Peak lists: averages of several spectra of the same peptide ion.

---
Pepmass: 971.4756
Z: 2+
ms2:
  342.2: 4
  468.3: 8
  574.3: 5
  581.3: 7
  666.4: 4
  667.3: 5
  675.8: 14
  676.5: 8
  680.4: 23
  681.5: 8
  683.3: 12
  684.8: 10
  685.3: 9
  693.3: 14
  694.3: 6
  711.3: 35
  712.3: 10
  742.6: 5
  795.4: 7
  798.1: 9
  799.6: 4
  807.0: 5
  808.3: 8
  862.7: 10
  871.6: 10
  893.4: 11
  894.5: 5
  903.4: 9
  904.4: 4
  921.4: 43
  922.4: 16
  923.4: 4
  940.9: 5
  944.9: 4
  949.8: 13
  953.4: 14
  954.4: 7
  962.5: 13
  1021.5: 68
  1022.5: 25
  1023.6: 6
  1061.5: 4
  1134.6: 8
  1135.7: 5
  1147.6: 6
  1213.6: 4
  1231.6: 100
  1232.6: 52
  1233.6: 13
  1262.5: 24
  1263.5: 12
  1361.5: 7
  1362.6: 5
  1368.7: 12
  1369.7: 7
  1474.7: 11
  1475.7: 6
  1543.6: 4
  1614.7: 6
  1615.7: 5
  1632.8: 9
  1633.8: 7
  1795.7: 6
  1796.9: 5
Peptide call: TVEEDHPIPEDVLSAYK
Estimated confidence: 99%
Calculated mass: 1940.9367 Da | Matched intensity: 83% | Bonds covered: 13 of 16 | Residues the ladder does not order: T1-V2, P9-E10, S14-A15
Annotation: 1231.6 y11, 1021.5 y9, 1232.6 y11 isotope, 921.4 b8, 711.3 b6, 1022.5 y9 isotope, 1262.5 b11, 680.4 y6, 922.4 b8 isotope, 693.3 b6-18, 675.8 y12-18(2+), 962.5 prec-18(2+), 1263.5 b11 isotope, 683.3 a6, 1368.7 y12, 1474.7 b13, 893.4 a8, 684.8 y12(2+), 712.3 b6 isotope, 871.6 y15(2+), 1632.8 b15, 903.4 b8-18, 798.1 y14-18(2+), 808.3 b7, 1134.6 y10, 681.5 y6 isotope, 468.3 y4, 1361.5 b12, 795.4 y7, 1369.7 y12 isotope, 581.3 y5, 1633.8 b15 isotope, 1614.7 b15-18, 1795.7 b16, 1475.7 b13 isotope, 1147.6 b10, 807.0 y14(2+), 742.6 y13(2+), 1362.6 b12 isotope, 574.3 b5, 1615.7 b15-18 isotope, 1135.7 y10 isotope, 1213.6 y11-18, 1543.6 b14-18

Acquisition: The sample material stems from Schizosaccharomyces pombe. Tandem mass spectra were obtained by CID. Expect fragment mass errors of up to 0.5 m/z.